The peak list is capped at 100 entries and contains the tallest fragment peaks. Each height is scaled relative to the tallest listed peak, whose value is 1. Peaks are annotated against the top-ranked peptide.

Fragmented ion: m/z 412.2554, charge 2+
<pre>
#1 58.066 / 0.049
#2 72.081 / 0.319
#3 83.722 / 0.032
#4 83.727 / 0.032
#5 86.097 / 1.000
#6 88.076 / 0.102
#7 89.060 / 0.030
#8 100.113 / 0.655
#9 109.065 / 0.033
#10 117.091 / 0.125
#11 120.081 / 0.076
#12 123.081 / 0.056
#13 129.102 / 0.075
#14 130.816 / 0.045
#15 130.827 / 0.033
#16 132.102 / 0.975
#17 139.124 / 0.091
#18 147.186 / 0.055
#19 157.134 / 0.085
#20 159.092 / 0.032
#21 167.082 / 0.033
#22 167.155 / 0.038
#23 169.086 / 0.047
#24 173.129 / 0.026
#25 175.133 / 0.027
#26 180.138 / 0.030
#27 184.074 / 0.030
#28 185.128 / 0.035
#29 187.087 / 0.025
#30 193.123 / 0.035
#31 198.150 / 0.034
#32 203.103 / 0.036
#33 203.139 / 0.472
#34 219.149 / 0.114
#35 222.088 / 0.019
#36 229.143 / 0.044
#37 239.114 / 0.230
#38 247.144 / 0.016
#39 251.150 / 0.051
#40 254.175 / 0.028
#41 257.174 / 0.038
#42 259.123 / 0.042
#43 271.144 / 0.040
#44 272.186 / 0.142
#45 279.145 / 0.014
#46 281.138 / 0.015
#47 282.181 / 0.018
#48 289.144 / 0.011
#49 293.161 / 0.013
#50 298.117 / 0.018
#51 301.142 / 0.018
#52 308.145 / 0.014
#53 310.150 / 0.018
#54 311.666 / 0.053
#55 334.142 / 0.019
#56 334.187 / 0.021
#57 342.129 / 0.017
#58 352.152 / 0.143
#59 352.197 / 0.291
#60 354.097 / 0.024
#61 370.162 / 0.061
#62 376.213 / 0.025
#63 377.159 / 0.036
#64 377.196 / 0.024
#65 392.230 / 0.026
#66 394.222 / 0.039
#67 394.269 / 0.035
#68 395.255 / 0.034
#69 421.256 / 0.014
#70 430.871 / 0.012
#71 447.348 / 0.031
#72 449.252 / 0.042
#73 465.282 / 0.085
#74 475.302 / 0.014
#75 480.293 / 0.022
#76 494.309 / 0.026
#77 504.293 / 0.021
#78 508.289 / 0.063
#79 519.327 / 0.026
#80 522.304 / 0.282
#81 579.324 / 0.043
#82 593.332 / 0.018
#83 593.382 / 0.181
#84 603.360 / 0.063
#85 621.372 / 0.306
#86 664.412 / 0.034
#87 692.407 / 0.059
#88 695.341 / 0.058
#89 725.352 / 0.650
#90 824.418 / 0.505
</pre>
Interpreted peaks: immonium V (72.081), immonium L/I (86.097), y1 (132.102), y2-H2O (185.128), y2 (203.139), b2 (239.114), internal HL (251.150), b3-H2O (334.187), b3 (352.197), internal HLLG (421.256), b4 (465.282), a5 (494.309), b5-H2O (504.293), b5 (522.304), b6-H2O (603.360), b6 (621.372), a7 (664.412), b7 (692.407)
Matches:
#1 THLLGVAL (prob. 0.99)
Modifications: none
Elemental formula: C38H66N10O10
Monoisotopic mass: 822.4963 Da
Mass error: -0.1 ppm
Cleavages seen: 6 of 7
Taxon: Homo sapiens
Order not fixed by the main ion series: T1-H2

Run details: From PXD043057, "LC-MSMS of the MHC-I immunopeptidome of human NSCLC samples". Source species: Homo sapiens. Sample conditions: material: lung tumor tissue; clinical group: non-small cell lung carcinoma; extract: MHC class I immunoprecipitation (W6/32), eluted peptides. The analysis was done without digesting the sample with a protease. Spectrometer: orbitrap.